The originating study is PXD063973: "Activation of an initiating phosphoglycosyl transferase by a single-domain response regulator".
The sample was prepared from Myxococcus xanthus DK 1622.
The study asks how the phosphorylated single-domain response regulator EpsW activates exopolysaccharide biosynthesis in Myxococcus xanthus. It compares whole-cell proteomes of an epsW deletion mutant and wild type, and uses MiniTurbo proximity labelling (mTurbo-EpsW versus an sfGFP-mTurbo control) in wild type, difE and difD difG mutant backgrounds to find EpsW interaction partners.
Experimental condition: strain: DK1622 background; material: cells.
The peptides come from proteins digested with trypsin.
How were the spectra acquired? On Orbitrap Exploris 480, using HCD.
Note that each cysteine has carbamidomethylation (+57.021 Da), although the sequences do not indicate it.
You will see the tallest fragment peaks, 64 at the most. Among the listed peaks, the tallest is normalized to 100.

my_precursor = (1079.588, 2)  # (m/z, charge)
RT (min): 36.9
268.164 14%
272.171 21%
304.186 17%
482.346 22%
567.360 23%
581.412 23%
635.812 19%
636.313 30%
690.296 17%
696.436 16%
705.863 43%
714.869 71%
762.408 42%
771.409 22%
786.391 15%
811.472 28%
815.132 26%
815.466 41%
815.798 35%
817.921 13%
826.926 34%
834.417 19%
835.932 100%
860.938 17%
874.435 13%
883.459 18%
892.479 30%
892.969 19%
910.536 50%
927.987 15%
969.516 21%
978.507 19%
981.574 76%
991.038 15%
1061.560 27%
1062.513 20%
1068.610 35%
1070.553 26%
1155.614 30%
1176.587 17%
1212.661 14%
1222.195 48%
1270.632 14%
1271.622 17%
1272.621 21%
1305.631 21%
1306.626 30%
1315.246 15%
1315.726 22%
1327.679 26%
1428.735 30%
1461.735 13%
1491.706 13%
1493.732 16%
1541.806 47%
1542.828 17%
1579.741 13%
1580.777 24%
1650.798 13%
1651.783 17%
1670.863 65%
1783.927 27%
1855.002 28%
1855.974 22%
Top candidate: RVLIVDDVASSGDTLELATAL - firm, 99%
Mods: none
Theoretical neutral mass: 2157.1529 Da
Cleavages seen: 16 of 20
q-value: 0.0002
Protein: Phosphoribosyl transferase domain protein (MXAN_1075, Q1DDD8)
Position in protein: 169-189
Organism: Myxococcus xanthus
Measured neutral mass: 2157.161 Da
Order not fixed by the main ion series: R1-I4, A20-L21
Marked peaks:
835.932  b16++
981.574  b9+
714.869  b14++
1670.863  b16+
910.536  b8+
1541.806  b15+
705.863  b14-H2O++
762.408  b15-H2O++
1068.610  b10+
826.926  b16-H2O++
892.479  b17++
1155.614  b11+
1428.735  b14+
1855.002  b18+
811.472  b7+
1783.927  b17+
1327.679  b13+
581.412  b5+
482.346  b4+
771.409  b15++
969.516  b19-H2O++
978.507  b19++
883.459  b17-H2O++
304.186  y3+
696.436  b6+
927.987  b18++
1212.661  b12+